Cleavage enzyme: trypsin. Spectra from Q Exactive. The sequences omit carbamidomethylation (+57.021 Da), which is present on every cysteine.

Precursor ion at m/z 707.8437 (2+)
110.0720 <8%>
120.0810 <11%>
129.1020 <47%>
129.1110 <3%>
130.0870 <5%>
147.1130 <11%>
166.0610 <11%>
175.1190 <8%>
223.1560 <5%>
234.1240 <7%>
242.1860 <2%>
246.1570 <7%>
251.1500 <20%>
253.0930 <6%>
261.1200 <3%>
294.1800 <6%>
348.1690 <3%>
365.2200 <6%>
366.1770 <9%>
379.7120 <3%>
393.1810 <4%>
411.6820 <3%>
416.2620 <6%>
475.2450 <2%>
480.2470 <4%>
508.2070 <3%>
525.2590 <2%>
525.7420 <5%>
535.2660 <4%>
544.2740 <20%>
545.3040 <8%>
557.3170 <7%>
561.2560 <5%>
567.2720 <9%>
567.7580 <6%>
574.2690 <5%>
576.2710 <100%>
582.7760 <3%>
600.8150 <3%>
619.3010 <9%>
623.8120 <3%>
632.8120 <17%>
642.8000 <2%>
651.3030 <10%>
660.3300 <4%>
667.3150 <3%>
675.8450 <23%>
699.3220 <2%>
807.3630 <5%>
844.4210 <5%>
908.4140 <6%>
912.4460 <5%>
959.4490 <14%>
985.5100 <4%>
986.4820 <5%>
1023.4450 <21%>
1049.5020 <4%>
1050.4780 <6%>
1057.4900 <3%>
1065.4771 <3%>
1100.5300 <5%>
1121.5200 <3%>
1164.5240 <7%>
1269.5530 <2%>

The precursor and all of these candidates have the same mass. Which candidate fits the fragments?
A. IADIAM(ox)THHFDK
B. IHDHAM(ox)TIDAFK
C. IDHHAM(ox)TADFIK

B (IHDHAM(ox)TIDAFK). The b and y ions that match come to 2 for A, 18 for B and 8 for C.

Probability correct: 99%
What each peak is:
m/z 110.07: imm H
m/z 120.08: imm F
m/z 129.10: y1-H2O
m/z 130.09: y1-NH3
m/z 147.11: y1
m/z 223.16: a2
m/z 251.15: b2
m/z 294.18: y2
m/z 348.17: b3-H2O
m/z 365.22: y3
m/z 366.18: b3
m/z 411.68: b7^2
m/z 480.25: y4
m/z 525.26: y9^2
m/z 525.74: b9^2
m/z 561.26: b10^2
m/z 574.27: b5
m/z 582.78: y10^2
m/z 619.30: y11-CH4SO^2
m/z 642.80: y11-NH3^2
m/z 651.30: y11^2
m/z 675.85: prec-CH4SO^2
m/z 699.32: prec-NH3^2
m/z 912.45: y8
m/z 985.51: y9-CH4SO
m/z 1049.50: y9
m/z 1050.48: b9
m/z 1121.52: b10
m/z 1164.52: y10